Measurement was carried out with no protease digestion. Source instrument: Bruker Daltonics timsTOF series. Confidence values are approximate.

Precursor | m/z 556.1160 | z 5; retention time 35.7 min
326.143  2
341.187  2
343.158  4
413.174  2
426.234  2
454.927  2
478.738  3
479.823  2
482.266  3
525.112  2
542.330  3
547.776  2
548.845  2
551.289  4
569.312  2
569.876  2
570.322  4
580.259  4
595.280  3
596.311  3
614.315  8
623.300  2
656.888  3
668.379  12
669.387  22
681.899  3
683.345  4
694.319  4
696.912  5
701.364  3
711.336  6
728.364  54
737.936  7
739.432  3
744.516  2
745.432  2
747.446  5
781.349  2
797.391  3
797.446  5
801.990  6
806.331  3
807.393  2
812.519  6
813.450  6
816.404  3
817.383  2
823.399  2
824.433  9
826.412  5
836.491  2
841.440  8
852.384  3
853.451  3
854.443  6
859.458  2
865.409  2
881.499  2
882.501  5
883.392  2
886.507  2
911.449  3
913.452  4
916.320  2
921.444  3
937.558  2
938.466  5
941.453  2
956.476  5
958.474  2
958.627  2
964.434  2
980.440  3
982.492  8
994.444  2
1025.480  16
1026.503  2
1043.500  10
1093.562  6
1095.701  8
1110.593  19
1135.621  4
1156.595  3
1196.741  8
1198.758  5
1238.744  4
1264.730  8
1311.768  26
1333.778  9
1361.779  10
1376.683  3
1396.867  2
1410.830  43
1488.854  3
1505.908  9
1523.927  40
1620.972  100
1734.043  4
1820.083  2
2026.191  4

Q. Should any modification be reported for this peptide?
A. None to report.

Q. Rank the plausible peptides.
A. NLRETNLDSLPLVDTHSKRTLLIK
Posterior probability: 99%
Other contenders: none

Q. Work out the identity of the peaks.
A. 326.143 = int THS | 343.158 = int NLD | 478.738 = b8^2 | 479.823 = y8^2 | 596.311 = b5-H2O | 614.315 = b5 | 696.912 = y12-H2O^2 | 711.336 = b6-NH3 | 728.364 = b6 | 801.990 = y14-H2O^2 | 813.450 = a7 | 824.433 = b7-NH3 | 841.440 = b7 | 938.466 = b8-H2O | 956.476 = b8 | 958.627 = y8 | 1025.480 = b9-H2O | 1026.503 = b9-NH3 | 1043.500 = b9 | 1095.701 = y9 | 1156.595 = b10 | 1196.741 = y10 | 1311.768 = y11 | 1410.830 = y12 | 1505.908 = y13-H2O | 1523.927 = y13 | 1620.972 = y14 | 1734.043 = y15

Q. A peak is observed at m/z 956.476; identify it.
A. m/z 956.476 corresponds to b8, i.e. the first 8 residues (NLRETNLD), charge 1+.